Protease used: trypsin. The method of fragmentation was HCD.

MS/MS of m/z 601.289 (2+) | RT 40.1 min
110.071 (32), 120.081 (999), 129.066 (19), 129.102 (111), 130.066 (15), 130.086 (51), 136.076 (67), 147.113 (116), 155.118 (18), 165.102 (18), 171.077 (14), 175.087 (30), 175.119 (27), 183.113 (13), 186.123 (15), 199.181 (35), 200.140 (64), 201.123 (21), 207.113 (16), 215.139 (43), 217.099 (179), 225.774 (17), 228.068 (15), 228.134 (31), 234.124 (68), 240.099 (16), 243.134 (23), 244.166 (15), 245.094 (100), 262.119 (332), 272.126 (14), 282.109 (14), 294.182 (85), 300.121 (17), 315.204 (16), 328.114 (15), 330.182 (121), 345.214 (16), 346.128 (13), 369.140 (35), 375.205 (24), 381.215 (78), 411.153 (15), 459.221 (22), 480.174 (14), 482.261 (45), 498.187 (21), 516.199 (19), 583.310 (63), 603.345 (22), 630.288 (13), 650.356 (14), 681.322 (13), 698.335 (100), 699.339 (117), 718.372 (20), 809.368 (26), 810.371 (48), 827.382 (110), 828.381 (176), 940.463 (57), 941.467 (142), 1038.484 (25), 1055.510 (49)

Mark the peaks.
147.113 [y1] | 294.182 [y2] | 381.215 [y3] | 482.261 [y4] | 583.310 [y5] | 698.335 [y6] | 827.382 [y7] | 940.463 [y8] | 262.119 [b2] | 375.205 [b3] | 129.102 [y1-H2O] | 130.086 [y1-NH3] | 809.368 [y7-H2O] | 245.094 [b2-NH3] | 234.124 [a2] | 200.140 [int(NI-CO)] | 215.139 [int(IE-CO)] | 228.134 [int(NI)] | 243.134 [int(IE)] | 328.114 [int(EDT-H2O)] | 346.128 [int(EDT)] | 120.081 [immonium F]

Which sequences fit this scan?
1) FNIEDTTSFK: 99%